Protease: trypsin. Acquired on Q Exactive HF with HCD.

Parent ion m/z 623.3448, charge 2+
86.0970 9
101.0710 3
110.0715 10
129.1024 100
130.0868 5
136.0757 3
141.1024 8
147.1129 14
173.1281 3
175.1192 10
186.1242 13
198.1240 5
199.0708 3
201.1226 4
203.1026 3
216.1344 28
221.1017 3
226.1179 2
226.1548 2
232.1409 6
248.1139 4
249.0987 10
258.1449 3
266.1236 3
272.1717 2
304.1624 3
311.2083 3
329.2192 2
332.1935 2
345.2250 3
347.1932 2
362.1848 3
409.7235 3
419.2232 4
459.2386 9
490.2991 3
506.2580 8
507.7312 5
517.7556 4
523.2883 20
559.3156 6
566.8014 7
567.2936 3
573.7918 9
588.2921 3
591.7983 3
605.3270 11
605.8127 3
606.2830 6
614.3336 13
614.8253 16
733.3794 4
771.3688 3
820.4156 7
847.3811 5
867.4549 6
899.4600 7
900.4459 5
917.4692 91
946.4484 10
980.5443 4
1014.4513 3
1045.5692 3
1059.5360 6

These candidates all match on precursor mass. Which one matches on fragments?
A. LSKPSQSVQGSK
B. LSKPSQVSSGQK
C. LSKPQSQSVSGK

Answer: B
Ion matches (b and y): 12 for A, 14 for B and 10 for C.

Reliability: firm, 99%
Fragment assignments:
m/z 86.0970: imm L/I
m/z 101.0710: imm Q
m/z 129.1024: y1-H2O
m/z 130.0868: y1-NH3
m/z 147.1129: y1
m/z 173.1281: a2
m/z 198.1240: int(SK-H2O)
m/z 201.1226: b2
m/z 216.1344: int(SK)
m/z 226.1548: int(KP)
m/z 258.1449: y2-NH3
m/z 311.2083: b3-H2O
m/z 329.2192: b3
m/z 332.1935: y3
m/z 419.2232: y4
m/z 459.2386: y9^2
m/z 506.2580: y5
m/z 523.2883: y10^2
m/z 566.8014: y11^2
m/z 605.3270: y6
m/z 614.3336: p-H2O^2
m/z 614.8253: p-NH3^2
m/z 733.3794: y7
m/z 820.4156: y8
m/z 899.4600: y9-H2O
m/z 900.4459: y9-NH3
m/z 917.4692: y9
m/z 1045.5692: y10